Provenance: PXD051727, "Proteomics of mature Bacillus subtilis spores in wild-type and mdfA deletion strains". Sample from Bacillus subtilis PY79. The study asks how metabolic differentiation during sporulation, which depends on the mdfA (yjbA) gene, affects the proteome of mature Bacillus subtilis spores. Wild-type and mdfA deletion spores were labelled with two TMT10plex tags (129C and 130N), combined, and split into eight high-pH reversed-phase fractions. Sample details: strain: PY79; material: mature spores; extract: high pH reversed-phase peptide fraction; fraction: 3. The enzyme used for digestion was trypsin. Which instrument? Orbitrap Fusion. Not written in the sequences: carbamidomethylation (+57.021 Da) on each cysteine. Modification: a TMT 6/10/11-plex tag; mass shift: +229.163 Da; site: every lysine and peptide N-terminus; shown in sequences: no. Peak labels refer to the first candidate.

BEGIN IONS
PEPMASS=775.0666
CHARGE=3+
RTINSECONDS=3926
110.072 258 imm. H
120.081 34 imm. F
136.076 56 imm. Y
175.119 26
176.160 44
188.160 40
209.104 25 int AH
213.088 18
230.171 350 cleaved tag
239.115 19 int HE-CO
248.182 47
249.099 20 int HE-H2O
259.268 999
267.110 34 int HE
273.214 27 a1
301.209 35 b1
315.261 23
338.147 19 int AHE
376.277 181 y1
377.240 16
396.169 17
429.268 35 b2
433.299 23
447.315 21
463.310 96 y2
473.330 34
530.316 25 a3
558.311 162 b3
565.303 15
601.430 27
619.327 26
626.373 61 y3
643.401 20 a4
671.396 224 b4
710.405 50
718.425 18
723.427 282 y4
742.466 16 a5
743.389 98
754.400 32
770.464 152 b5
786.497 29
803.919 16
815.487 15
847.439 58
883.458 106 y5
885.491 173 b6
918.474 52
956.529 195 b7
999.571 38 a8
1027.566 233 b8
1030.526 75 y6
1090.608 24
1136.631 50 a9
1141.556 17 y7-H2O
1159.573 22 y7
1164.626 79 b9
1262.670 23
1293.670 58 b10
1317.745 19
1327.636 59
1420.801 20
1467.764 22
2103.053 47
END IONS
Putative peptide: AQELVN(+0.98)AAHEFCPYSK
Estimated probability: 99%
PTMs: deamidation on N6 | Precursor mass error: +2.6 ppm | Share of listed intensity explained: 62% | Taxon: Bacillus subtilis | Order taken from the database: none